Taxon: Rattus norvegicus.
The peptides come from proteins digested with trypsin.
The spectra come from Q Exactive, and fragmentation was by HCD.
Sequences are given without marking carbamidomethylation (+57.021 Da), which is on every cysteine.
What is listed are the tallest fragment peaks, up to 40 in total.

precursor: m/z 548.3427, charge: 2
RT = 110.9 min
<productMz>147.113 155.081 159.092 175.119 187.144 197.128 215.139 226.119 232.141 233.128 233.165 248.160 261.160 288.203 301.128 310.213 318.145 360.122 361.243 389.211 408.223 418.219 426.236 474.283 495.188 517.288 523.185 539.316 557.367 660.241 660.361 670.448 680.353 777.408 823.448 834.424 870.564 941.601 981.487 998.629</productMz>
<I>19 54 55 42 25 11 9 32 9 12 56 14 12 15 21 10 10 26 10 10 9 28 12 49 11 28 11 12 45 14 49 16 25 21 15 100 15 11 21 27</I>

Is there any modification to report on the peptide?
No reportable modification.

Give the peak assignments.
y1 +K = 147.113, y2 +T = 248.160, y3 +L = 361.243, y5 +PV = 557.367, y6 +L = 670.448, y8 +SL = 870.564, y9 +A = 941.601, y10 +G = 998.629, b2 +PG = 155.081, b3 +A = 226.119, b5 +SL = 426.236, b6 +L = 539.316, b5-18 = 408.223, int(LPV) = 310.213

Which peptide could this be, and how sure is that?
PGASLLPVLTK
Assignment confidence: confident

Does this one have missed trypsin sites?
It has none.

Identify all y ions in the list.
y1, y2, y3, y5, y6, y8, y9 and y10.

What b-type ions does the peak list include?
b2, b3, b5 and b6.

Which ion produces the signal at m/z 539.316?
The ion b6 accounts for m/z 539.316: the first 6 residues (PGASLL), charge 1+.